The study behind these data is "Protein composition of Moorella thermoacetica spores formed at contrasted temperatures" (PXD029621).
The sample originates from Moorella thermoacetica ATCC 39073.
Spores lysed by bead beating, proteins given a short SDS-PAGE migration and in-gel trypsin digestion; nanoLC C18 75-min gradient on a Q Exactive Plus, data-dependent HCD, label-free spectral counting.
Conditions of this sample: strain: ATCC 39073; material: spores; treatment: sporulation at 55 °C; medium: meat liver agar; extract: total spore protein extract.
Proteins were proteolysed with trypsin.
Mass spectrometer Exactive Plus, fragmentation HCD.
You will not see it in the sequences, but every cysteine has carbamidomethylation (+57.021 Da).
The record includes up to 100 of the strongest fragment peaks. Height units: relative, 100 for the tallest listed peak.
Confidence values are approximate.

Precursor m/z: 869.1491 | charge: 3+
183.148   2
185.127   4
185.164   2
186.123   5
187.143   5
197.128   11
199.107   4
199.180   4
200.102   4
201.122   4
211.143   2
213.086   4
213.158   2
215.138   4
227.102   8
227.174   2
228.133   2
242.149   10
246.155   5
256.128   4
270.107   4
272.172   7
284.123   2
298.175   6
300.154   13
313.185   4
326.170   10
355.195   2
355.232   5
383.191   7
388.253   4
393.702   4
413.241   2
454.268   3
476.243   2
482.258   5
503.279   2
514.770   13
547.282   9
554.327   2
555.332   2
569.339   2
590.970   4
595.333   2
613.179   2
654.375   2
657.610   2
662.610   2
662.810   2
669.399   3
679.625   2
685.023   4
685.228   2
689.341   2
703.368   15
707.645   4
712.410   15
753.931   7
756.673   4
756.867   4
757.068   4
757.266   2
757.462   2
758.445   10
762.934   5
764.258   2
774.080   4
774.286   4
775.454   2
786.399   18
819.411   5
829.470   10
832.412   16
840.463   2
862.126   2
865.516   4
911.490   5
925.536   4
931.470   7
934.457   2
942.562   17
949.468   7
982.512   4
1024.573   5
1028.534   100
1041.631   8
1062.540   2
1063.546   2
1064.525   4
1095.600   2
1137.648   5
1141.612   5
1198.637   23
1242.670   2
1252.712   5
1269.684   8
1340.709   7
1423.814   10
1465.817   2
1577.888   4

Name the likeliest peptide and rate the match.
GKLGQDALQLLQAAGLPVEGVATEAR
Conf.: 99%
Runners-up: none found

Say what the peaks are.
183.148 → int LP-CO
185.127 → int AL
186.123 → b2
197.128 → int PV
199.180 → int LL-CO
200.102 → int QA
211.143 → int LP
227.174 → int LL
228.133 → int GVA
242.149 → int LQ
246.155 → y2
300.154 → int DAL
313.185 → int ALQ
326.170 → int PVE
355.232 → int LQL
383.191 → int PVEG
476.243 → y4
482.258 → int PVEGV
514.770 → y10^2+
547.282 → y5
569.339 → b11^2+
703.368 → y7
829.470 → b17-NH3^2+
832.412 → y8
911.490 → b9
931.470 → y9
1024.573 → b10
1028.534 → y10
1137.648 → b11
1141.612 → y11
1198.637 → y12
1269.684 → y13
1340.709 → y14
1577.888 → b16